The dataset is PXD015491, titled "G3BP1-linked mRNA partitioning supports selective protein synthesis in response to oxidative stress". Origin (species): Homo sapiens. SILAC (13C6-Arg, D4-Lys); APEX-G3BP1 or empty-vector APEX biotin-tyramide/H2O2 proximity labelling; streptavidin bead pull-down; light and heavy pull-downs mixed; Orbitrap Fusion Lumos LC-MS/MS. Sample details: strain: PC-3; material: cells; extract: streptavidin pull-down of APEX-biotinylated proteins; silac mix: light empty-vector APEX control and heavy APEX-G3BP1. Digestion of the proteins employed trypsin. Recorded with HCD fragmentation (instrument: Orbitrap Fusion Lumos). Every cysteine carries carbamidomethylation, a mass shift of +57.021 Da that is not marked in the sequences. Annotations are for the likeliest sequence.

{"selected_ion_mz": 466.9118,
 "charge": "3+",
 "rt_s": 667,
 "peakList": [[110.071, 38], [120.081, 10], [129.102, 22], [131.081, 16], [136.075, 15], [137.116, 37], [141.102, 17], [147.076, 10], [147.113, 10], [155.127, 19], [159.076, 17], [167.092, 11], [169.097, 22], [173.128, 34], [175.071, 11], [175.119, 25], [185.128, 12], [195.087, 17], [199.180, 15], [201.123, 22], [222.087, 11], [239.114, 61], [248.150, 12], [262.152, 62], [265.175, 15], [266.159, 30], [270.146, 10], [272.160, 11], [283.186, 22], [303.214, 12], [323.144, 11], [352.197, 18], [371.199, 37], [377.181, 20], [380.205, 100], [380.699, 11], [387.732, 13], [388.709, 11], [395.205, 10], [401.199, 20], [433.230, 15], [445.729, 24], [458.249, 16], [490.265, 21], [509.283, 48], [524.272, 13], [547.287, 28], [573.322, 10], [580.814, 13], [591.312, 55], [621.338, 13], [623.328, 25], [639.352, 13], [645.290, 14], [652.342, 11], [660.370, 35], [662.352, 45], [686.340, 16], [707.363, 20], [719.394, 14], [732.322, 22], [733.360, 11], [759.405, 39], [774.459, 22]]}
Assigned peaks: y(1) +K[Label:13C(6)15N(2)] = 155.127, y(2) +Q = 283.186, y(4) +PE = 509.283, y(5) +N = 623.328, y(6)++ +H = 380.699, y(9)++ +SLS = 524.272, y(10)++ +L = 580.814, y(11)+++ +H = 433.230, b(2) +TH = 239.114, b(3) +L = 352.197, b(6) +SLS = 639.352, b(7)++ +H = 388.709, b(8)++ +N = 445.729, y(1)-H2O = 137.116, y(2)-H2O = 265.175, y(2)-NH3 = 266.159, y(3)-NH3 = 395.205, b(6)-H2O = 621.338, Imm-H = 110.071
Assignment: THLSLSHNPEQK[Label:13C(6)15N(2)]
Confidence: very high, 99%
Could also be: none found
Mods: a heavy SILAC label on K12
Mass error: -0.5 ppm
Cleavages seen: 8 of 11
Protein: C-1-tetrahydrofolate synthase, cytoplasmic (MTHFD1, P11586)
Order not shown by the fragments: S4-S6, P9-E10